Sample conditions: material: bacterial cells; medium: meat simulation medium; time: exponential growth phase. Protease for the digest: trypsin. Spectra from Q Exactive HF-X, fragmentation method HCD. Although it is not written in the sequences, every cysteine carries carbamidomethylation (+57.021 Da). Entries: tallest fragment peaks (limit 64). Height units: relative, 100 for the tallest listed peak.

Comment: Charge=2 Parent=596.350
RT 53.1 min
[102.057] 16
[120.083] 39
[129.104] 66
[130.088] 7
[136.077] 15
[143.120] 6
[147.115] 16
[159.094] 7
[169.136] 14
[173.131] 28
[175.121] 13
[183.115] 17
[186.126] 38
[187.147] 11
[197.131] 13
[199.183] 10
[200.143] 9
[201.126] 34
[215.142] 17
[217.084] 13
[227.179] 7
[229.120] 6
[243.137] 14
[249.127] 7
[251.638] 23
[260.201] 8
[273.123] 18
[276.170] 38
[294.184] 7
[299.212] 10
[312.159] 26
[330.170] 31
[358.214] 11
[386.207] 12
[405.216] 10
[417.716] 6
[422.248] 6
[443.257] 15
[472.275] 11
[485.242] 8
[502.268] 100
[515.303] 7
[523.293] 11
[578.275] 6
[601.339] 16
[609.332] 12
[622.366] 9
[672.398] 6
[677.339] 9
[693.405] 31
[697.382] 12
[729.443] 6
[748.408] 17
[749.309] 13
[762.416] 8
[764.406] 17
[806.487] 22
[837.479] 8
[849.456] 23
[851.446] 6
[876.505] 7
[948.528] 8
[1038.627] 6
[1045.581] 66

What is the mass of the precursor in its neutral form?
Applying (m/z − 1.00728) × 2 yields 1190.685 Da.

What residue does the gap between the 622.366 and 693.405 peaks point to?
It works out to 71.039, which fits alanine (A) (residue mass 71.037).

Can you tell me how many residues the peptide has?
It has 11 residues.

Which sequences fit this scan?
#1 ASNLIASIQFK (confidence 99%)

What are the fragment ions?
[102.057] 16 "unassigned"
[120.083] 39 "imm. F"
[129.104] 66 "y1-H2O"
[130.088] 7 "y1-NH3"
[136.077] 15 "unassigned"
[143.120] 6 "unassigned"
[147.115] 16 "y1"
[159.094] 7 "unassigned"
[169.136] 14 "unassigned"
[173.131] 28 "unassigned"
[175.121] 13 "unassigned"
[183.115] 17 "unassigned"
[186.126] 38 "unassigned"
[187.147] 11 "unassigned"
[197.131] 13 "unassigned"
[199.183] 10 "unassigned"
[200.143] 9 "unassigned"
[201.126] 34 "unassigned"
[215.142] 17 "unassigned"
[217.084] 13 "unassigned"
[227.179] 7 "unassigned"
[229.120] 6 "unassigned"
[243.137] 14 "unassigned"
[249.127] 7 "unassigned"
[251.638] 23 "unassigned"
[260.201] 8 "unassigned"
[273.123] 18 "b3"
[276.170] 38 "unassigned"
[294.184] 7 "y2"
[299.212] 10 "unassigned"
[312.159] 26 "unassigned"
[330.170] 31 "unassigned"
[358.214] 11 "a4"
[386.207] 12 "b4"
[405.216] 10 "y3-NH3"
[417.716] 6 "unassigned"
[422.248] 6 "y3"
[443.257] 15 "unassigned"
[472.275] 11 "unassigned"
[485.242] 8 "unassigned"
[502.268] 100 "unassigned"
[515.303] 7 "unassigned"
[523.293] 11 "unassigned"
[578.275] 6 "unassigned"
[601.339] 16 "unassigned"
[609.332] 12 "unassigned"
[622.366] 9 "y5"
[672.398] 6 "unassigned"
[677.339] 9 "unassigned"
[693.405] 31 "y6"
[697.382] 12 "unassigned"
[729.443] 6 "unassigned"
[748.408] 17 "unassigned"
[749.309] 13 "unassigned"
[762.416] 8 "unassigned"
[764.406] 17 "unassigned"
[806.487] 22 "y7"
[837.479] 8 "unassigned"
[849.456] 23 "unassigned"
[851.446] 6 "unassigned"
[876.505] 7 "unassigned"
[948.528] 8 "unassigned"
[1038.627] 6 "unassigned"
[1045.581] 66 "b10"

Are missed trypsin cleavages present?
Count: 0.

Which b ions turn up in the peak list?
b3, b4 and b10.

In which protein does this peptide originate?
UDP-N-acetylmuramoyl-L-alanyl-D-glutamate--2,6-diaminopimelate ligase (murE, A0AAW9JXV3, Carnobacterium maltaromaticum), residues 3 to 13.